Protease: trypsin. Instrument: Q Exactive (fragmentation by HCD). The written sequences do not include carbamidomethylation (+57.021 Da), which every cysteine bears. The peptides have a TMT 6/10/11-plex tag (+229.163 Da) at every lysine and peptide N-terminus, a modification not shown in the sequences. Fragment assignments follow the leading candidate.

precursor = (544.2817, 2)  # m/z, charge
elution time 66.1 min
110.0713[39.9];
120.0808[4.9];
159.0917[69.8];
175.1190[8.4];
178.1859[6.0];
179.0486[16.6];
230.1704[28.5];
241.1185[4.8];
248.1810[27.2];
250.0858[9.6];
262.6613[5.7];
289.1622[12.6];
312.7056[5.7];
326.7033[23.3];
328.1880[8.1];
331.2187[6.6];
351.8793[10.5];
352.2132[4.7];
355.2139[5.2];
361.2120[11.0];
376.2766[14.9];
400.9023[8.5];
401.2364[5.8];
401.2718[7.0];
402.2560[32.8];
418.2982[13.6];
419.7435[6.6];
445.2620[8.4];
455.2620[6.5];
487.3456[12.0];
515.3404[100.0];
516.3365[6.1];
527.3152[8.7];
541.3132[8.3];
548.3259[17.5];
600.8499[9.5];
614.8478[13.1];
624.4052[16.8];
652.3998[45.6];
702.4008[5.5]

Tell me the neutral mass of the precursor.
1086.549 Da, which is the difference m/z − 1.00728 multiplied by 2.

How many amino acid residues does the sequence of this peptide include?
The peptide is 7 residues long.

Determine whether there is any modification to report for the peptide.
Modifications to report: none.

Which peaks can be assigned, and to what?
{"y1": 179.0486, "y2": 250.0858, "b1": 331.2187, "b2": 402.2560, "b3": 515.3404, "b4": 652.3998, "b4^2": 326.7033, "b5^2": 419.7435, "b6^2": 455.2620, "a3": 487.3456, "a4": 624.4052, "imm(H)": 110.0713, "imm(W)": 159.0917, "whole tag": 230.1704}

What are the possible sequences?
1) TALHWAC | very likely, 95%